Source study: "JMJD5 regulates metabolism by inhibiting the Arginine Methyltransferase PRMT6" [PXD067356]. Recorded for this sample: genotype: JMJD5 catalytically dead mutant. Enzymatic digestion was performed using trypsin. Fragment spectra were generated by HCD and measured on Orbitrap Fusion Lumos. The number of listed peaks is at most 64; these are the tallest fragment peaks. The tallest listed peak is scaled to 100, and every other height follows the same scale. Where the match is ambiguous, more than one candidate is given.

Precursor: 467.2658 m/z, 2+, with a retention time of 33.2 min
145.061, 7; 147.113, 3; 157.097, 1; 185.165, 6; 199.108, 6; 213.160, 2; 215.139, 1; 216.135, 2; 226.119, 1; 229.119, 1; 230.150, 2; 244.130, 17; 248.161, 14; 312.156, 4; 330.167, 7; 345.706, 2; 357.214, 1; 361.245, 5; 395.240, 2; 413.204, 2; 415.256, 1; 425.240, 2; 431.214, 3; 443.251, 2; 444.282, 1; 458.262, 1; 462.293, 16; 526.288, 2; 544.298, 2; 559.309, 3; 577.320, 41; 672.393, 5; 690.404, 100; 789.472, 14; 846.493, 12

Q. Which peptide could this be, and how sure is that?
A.
#1 SGVLDTLTK - 0.99

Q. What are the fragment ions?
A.
690.404  y6+
577.320  y5+
244.130  b3+
462.293  y4+
789.472  y7+
248.161  y2+
846.493  y8+
145.061  b2+
330.167  int. LDT
185.165  int. VL-CO
672.393  y6-H2O+
361.245  y3+
312.156  int. LDT-H2O
147.113  y1+
559.309  y5-H2O+
431.214  int. DTLT
213.160  int. VL
230.150  y2-H2O+
395.240  y7++
443.251  int. LDTL
216.135  a3+
345.706  y6++
229.119  int. LD
458.262  precursor-H2O++
215.139  int. TL
444.282  y4-H2O+
157.097  int. GV
357.214  b4+
226.119  b3-H2O+

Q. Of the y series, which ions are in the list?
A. y1, y2, y3, y4, y5, y6, y7 and y8.

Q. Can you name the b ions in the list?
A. b2, b3 and b4.

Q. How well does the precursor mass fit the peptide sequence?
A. m/z calculated: 467.2662. Resulting error: -0.9 ppm.

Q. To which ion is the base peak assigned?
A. At m/z 690.404: y6+, corresponding to the last 6 residues (LDTLTK), charge 1+.